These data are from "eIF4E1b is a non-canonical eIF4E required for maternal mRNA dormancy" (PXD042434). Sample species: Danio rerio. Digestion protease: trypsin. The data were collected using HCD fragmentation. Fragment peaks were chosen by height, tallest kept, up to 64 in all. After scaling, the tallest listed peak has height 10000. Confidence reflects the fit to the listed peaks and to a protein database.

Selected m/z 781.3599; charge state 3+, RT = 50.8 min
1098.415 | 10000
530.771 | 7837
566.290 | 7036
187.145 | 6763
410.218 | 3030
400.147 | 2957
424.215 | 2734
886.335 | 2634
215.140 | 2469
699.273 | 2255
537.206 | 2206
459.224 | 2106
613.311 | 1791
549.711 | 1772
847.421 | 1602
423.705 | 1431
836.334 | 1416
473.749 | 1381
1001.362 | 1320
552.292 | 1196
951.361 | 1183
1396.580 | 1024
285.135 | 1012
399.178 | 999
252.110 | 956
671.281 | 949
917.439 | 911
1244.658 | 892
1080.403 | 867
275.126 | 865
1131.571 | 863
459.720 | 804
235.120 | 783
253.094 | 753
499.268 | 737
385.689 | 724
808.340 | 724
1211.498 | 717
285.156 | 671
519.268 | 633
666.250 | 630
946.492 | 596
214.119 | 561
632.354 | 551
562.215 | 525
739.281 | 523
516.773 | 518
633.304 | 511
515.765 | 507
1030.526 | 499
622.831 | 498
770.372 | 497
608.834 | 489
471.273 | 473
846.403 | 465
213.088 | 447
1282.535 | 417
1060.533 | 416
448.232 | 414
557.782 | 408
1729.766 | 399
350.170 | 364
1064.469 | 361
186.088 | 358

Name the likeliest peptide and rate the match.
TLFHNPHVNALPDGYEHHDE
Confidence in the match: 99%

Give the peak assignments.
186.088 (int NA) | 187.145 (a2+) | 213.088 (int PD) | 214.119 (int VN) | 215.140 (b2+) | 235.120 (int PH) | 252.110 (int HN) | 253.094 (int HD) | 275.126 (int HH) | 285.135 (int FH) | 285.156 (int VNA) | 399.178 (int FHN) | 400.147 (y3+) | 424.215 (b7++) | 448.232 (int NPHV) | 471.273 (a4+) | 473.749 (b8++) | 499.268 (b4+) | 519.268 (int PHVNA) | 530.771 (b9++) | 537.206 (y4+) | 549.711 (y9++) | 557.782 (b10-NH3++) | 562.215 (int PDGYE) | 566.290 (b10++) | 613.311 (b5+) | 622.831 (b11++) | 632.354 (int PHVNAL) | 666.250 (y5+) | 699.273 (int PDGYEH) | 808.340 (y14-NH3++) | 847.421 (b7+) | 886.335 (y7+) | 946.492 (b8+) | 1001.362 (y8+) | 1060.533 (b9+) | 1064.469 (y18++) | 1080.403 (y9-H2O+) | 1098.415 (y9+) | 1131.571 (b10+) | 1211.498 (y10+) | 1244.658 (b11+) | 1282.535 (y11+) | 1396.580 (y12+) | 1729.766 (y15+)

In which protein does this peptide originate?
Cytochrome c oxidase subunit 6A1, mitochondrial isoform X1 (cox6a1, A0AC58G6A6), residues 141 to 160.

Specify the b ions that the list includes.
b2, b4, b5, b7, b8, b9, b10 and b11.